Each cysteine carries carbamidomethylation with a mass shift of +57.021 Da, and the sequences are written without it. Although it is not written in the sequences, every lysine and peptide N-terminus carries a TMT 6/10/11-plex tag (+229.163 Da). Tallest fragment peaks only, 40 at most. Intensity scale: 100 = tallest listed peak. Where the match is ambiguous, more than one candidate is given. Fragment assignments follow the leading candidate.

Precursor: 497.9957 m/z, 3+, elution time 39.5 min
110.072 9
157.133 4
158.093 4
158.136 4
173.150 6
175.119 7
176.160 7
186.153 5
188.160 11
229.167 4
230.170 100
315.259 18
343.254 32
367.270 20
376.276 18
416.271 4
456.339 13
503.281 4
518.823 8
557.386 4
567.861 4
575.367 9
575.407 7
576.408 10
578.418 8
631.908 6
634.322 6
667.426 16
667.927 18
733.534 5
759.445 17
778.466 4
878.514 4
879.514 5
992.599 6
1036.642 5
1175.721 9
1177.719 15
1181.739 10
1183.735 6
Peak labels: y1 (376.28), y2 (733.53), y2 2+ (367.27), y5 (1036.64), y5 2+ (518.82), y6 2+ (575.37), b1 (343.25), b2 (456.34), b3 (557.39), b5 (759.45), y3-NH3 2+ (416.27), a1 (315.26), intact tag (230.17)
Possible sequences:
  LITSDKK, probability 99%
Chemical formula: C59[13C]12H125N12[15N]3O18
Mass error: +0.8 ppm
Matched intensity: 56%
Backbone bonds with an ion: 5 of 6
Source protein: Succinate--CoA ligase [ADP-forming] subunit beta, mitochondrial (SUCLA2, Q9P2R7)
Protein positions: 363-369
Order taken from the database: S4-D5

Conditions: This sample is of Homo sapiens origin. Sample conditions: run type: fraction series; material: cells; fraction: 7. The proteins underwent trypsin digestion. MS instrument: Q Exactive HF | fragmentation: HCD.